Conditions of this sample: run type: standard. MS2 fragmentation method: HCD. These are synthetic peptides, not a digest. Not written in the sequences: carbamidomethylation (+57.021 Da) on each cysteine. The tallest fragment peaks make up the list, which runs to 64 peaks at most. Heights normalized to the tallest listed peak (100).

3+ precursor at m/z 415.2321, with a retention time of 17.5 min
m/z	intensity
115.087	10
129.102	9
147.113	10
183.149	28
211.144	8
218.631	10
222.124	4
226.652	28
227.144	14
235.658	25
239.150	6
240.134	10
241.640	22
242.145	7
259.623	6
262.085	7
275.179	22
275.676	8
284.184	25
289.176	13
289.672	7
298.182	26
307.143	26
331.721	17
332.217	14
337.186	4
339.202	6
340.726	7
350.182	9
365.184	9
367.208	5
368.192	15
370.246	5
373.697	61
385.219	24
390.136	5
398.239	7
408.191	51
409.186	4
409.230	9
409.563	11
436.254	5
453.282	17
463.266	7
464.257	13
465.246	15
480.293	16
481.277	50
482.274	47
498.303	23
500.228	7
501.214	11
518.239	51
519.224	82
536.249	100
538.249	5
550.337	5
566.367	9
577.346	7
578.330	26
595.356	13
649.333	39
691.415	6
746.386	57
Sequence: QKQIPIQTCK (high, 99%)
Modifications: only the fixed ones; Molecular formula: C53H94N16O16S; Calculated mass: 1242.6754 Da; Precursor mass error: -0.8 ppm; Backbone bonds with an ion: 7 of 9; Neutral mass: 1242.674 Da; Order not shown by the fragments: Q1-Q3
Annotation: 147.113 is y1+; 307.143 is y2+; 408.191 is y3+; 536.249 is y4+; 649.333 is y5+; 746.386 is y6+; 373.697 is y6++; 385.219 is b3+; 498.303 is b4+; 595.356 is b5+; 298.182 is b5++; 129.102 is y1-H2O+; 518.239 is y4-H2O+; 519.224 is y4-NH3+; 259.623 is y4-H2O++; 365.184 is y6-NH3++; 239.150 is b2-H2O+; 240.134 is b2-NH3+; 367.208 is b3-H2O+; 368.192 is b3-NH3+; 480.293 is b4-H2O+; 481.277 is b4-NH3+; 577.346 is b5-H2O+; 578.330 is b5-NH3+; 289.176 is b5-H2O++; 289.672 is b5-NH3++; 691.415 is b6-NH3+; 409.230 is precursor-H2O+++; 183.149 is int IP-CO; 211.144 is int IP; 262.085 is int TC; 339.202 is int QIP; 370.246 is int KQI; 409.563 is precursor-H2O+++ 13C